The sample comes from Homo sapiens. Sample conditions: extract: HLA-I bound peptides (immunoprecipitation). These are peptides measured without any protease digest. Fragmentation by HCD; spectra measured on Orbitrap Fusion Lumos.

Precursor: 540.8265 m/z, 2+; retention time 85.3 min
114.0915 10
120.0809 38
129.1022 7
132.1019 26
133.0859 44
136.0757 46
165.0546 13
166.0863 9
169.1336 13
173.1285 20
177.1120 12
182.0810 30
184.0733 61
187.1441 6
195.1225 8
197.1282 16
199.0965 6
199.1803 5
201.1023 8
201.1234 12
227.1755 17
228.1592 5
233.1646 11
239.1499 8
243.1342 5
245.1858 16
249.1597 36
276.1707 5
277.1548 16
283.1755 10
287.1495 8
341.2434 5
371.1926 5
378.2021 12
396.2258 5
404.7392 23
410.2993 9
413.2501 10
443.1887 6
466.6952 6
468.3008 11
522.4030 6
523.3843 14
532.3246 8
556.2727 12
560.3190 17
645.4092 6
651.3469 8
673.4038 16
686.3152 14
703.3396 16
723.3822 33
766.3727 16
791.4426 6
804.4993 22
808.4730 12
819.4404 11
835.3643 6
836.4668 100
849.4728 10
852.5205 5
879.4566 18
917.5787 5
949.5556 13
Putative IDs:
1) YLFKGNILL (prob. 99%)
Modifications: none
Elemental formula: C54H85N11O12
Calculated monoisotopic mass: 1079.6379 Da
Error: +0.5 ppm
Organism: Homo sapiens
Precursor neutral mass: 1079.638 Da
Residues the ladder does not order: F3-N6
Fragment ions: 836.4668 is b7; 136.0757 is Y immonium; 120.0809 is F immonium; 249.1597 is a2; 723.3822 is b6; 132.1019 is y1; 804.4993 is y7; 227.1755 is y2-H2O; 245.1858 is y2; 277.1548 is b2; 949.5556 is b8; 808.4730 is a7; 819.4404 is b7-NH3; 413.2501 is internal KGNI; 114.0915 is y1-H2O; 396.2258 is a3; 917.5787 is y8